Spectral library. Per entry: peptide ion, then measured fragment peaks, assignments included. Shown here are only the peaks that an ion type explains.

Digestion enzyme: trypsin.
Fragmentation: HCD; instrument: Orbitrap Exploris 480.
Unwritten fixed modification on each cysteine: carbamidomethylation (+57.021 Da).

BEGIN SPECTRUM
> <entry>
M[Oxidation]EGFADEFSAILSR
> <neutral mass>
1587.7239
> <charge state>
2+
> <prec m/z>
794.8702
m/z        INTENSITY  assignment
120.081    237        imm(F)
175.119    150        y(1)
199.180    87         IL-CO internal
227.175    89         IL internal
249.090    315        a(2)
259.074    148        b(2)-H2O
262.151    221        y(2)
270.108    75         b(3)-CH4SO
277.085    656        b(2)
334.105    423        b(3)
375.236    326        y(3)
453.181    360        a(4)
481.175    220        b(4)
488.318    115        y(4)
559.356    134        y(5)
628.325    110        y(11)^2+
646.388    373        y(6)
922.498    408        y(8)
1037.527   825        y(9)
1108.563   999        y(10)
1255.631   306        y(11)
1312.652   696        y(12)
1441.689   96         y(13)
END SPECTRUM
Confidence: confident

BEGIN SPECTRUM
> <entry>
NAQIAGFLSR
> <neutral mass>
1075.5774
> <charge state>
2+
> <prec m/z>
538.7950
m/z        INTENSITY  assignment
101.071    687        imm(Q)
120.081    428        imm(F)
158.092    400        a(2)
175.119    350        y(1)
186.087    239        b(2)
314.146    549        b(3)
579.324    502        y(5)
650.362    999        y(6)
763.445    880        y(7)
891.502    350        y(8)
END SPECTRUM
Confidence: confident

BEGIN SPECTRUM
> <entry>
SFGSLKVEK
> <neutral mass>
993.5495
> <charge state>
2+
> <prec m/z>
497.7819
m/z        INTENSITY  assignment
120.081    99         imm(F)
129.102    273        y(1)-H2O
130.086    65         y(1)-NH3
145.061    63         GS internal
147.113    130        y(1)
207.112    999        a(2)
235.107    172        b(2)
276.156    33         y(2)
292.129    37         b(3)
375.225    38         y(3)
380.731    66         y(7)^2+
454.266    115        y(8)^2+
485.307    77         y(4)-H2O
503.319    38         y(4)
616.405    39         y(5)
703.435    77         y(6)
719.410    28         b(7)
760.456    735        y(7)
848.449    46         b(8)
END SPECTRUM
Confidence: confident

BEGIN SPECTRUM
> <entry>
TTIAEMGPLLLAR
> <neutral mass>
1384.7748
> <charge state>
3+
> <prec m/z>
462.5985
m/z        INTENSITY  assignment
104.053    306        imm(M)
157.133    110        IA-CO internal
175.119    230        y(1)
183.149    324        PL-CO internal
185.128    172        IA internal
201.086    129        AE internal
203.103    216        b(2)
211.143    151        PL internal
246.156    302        y(2)
298.176    223        b(3)-H2O
359.240    743        y(3)
472.323    999        y(4)
498.256    103        b(5)-H2O
516.268    107        b(5)
585.409    414        y(5)
682.464    284        y(6)
686.318    166        b(7)-H2O
739.486    365        y(7)
870.527    186        y(8)
END SPECTRUM
Confidence: confident

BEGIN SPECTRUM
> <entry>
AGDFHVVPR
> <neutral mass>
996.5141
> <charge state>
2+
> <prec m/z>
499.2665
m/z        INTENSITY  assignment
110.071    510        imm(H)
120.081    975        imm(F)
175.119    563        y(1)
244.093    393        b(3)
255.145    218        y(2)-NH3
272.171    587        y(2)
304.188    485        y(5)^2+
371.239    603        y(3)
377.720    307        y(6)^2+
470.308    999        y(4)
528.218    319        b(5)
607.368    634        y(5)
END SPECTRUM
Confidence: confident